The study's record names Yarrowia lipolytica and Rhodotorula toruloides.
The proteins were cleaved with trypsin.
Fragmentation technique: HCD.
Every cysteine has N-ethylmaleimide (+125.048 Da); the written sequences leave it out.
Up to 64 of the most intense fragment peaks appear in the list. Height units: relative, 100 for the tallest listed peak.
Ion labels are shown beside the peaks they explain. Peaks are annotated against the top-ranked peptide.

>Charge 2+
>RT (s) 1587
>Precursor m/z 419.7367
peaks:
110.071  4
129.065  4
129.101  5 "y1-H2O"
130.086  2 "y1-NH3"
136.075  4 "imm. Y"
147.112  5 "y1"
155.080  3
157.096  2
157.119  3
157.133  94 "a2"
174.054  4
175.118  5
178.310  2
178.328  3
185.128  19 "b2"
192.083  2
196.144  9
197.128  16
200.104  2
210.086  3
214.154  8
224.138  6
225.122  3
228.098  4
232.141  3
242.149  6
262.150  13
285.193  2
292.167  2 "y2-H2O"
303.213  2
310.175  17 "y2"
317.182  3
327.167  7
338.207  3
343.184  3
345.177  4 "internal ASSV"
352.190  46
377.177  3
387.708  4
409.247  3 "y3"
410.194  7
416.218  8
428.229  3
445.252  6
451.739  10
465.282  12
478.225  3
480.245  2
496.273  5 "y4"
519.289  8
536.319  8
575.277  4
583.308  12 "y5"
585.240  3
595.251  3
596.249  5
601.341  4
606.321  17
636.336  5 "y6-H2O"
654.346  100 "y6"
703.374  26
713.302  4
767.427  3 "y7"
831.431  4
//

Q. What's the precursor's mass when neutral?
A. In daltons, 837.459, from (m/z − 1.00728) × 2.

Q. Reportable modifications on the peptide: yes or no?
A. Modifications to report: none.

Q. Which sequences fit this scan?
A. AIASSVYK (prob. 99%)